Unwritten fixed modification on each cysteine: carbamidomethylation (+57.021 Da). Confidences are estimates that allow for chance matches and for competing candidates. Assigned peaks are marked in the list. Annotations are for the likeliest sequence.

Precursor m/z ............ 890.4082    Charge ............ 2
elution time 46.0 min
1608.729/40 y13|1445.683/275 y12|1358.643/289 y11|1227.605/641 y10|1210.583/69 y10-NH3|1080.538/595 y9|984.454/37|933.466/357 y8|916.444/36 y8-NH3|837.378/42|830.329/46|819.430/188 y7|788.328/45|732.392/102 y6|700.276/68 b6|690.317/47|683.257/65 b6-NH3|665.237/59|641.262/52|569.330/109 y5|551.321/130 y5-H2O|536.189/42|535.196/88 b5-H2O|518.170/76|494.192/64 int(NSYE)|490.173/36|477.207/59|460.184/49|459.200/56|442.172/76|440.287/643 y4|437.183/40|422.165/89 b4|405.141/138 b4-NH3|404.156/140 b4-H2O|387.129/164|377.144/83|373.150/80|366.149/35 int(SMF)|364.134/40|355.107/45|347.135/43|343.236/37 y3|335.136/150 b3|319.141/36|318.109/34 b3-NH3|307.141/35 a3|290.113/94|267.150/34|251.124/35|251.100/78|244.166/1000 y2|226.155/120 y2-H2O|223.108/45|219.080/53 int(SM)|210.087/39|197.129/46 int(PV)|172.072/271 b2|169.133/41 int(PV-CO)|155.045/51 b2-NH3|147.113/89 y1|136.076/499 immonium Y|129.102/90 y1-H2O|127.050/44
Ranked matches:
#1 GNYSMFFNSYEPVPK, probability 99%
Elemental formula: C83H114N18O24S; Monoisotopic mass: 1778.7974 Da; Precursor mass error: +2.5 ppm; Backbone bonds with an ion: 13 of 14; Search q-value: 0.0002; Species: Anaerostipes caccae; Residues the ladder does not order: G1-N2

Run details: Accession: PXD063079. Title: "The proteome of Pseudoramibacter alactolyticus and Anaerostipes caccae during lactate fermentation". Organisms in this study: Anaerostipes caccae and Pseudoramibacter alactolyticus. Conditions of this sample: material: cells; time: mid-exponential phase. The proteins underwent trypsin digestion. The spectra come from Q Exactive, and fragmentation was by HCD.